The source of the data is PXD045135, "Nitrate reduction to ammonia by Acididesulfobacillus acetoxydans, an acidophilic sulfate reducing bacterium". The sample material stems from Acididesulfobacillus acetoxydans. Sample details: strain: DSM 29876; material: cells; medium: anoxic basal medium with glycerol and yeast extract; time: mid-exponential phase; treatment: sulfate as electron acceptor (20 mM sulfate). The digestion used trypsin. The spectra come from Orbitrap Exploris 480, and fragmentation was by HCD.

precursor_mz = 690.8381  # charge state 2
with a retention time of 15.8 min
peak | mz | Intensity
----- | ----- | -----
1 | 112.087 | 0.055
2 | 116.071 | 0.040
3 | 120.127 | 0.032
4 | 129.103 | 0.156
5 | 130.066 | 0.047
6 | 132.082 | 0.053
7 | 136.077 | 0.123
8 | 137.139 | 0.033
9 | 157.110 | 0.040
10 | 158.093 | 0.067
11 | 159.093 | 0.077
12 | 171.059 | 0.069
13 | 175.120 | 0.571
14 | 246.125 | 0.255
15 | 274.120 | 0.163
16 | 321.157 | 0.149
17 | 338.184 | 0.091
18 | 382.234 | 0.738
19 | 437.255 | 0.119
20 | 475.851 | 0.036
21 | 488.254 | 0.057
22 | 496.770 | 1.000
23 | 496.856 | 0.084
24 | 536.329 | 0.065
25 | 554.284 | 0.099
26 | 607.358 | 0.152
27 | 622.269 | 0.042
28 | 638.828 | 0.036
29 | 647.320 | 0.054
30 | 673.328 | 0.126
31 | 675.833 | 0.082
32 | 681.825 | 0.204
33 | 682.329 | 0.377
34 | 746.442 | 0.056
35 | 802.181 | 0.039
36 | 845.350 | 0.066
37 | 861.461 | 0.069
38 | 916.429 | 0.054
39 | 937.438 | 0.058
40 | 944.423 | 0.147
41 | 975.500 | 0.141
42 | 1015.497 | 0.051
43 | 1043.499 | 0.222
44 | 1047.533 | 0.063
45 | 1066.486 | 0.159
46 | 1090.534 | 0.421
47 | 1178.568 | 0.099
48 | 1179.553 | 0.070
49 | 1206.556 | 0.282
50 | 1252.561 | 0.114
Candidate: SWDNDRAVVYR
Reliability: 99%
Molecular formula: C60H89N19O19
Precursor error: +2.5 ppm
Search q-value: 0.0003
Protein match: Pyruvate, phosphate dikinase (DEACI_1288, A0A8S0X7P4)
Location: 212-222
Neutral mass: 1379.662 Da
Stretches of unproven order: N4-D5
Peak identities: 112.087 (imm. R-NH3); 136.077 (imm. Y); 157.110 (y1-H2O); 158.093 (y1-NH3); 159.093 (imm. W); 175.120 (y1); 246.125 (a2); 274.120 (b2); 321.157 (y2-NH3); 338.184 (y2); 382.234 (y6^2); 437.255 (y3); 488.254 (y8-NH3^2); 496.770 (y8^2); 536.329 (y4); 554.284 (y9^2); 607.358 (y5); 647.320 (y10^2); 681.825 (prec-H2O^2); 682.329 (prec-NH3^2); 746.442 (y6-NH3); 845.350 (b7); 861.461 (y7-NH3); 916.429 (a8); 944.423 (b8); 975.500 (y8-NH3); 1015.497 (a9); 1043.499 (b9); 1090.534 (y9-NH3); 1178.568 (a10); 1206.556 (b10)